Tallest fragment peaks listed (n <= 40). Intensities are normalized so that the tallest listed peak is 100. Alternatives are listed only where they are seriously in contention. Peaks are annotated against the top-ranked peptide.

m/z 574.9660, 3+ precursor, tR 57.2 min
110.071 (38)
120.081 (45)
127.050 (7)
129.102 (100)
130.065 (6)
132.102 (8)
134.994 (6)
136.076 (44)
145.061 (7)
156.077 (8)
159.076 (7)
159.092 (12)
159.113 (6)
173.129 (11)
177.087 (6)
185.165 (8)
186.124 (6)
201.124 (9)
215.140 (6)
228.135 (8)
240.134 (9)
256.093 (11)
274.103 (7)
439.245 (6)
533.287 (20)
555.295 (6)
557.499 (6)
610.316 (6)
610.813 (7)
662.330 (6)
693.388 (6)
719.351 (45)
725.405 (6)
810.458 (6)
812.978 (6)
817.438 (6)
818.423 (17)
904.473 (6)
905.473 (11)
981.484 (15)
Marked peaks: 533.287: y5, 662.330: y6, 719.351: y7, 818.423: y8, 981.484: y9, 555.295: y10^2+, 725.405: y13^2+, 145.061: b2, 274.103: b3, 905.473: b8, 610.316: y11-18^2+, 610.813: y11-17^2+, 127.050: b2-18, 256.093: b3-18, 136.076: immonium Y
Assignment: GSELVQKYVGEGARMV
Chance of being right: 99%
Mods: none
Formula: C74H123N21O24S
Precursor mass error: -0.5 ppm
Explained intensity: 39%
Bond coverage: 8 of 15
From protein: 26S proteasome regulatory subunit 7 (PSMC2, P35998)
Neutral mass: 1721.876 Da

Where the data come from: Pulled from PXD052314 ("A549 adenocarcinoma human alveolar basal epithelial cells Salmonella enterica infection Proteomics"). The study's record names Escherichia coli and Homo sapiens. Sample details: strain: A549; material: cells. Which protease was used? None; the peptides were measured undigested. The mass spectrometer used was Orbitrap Exploris 480, with HCD as the fragmentation method.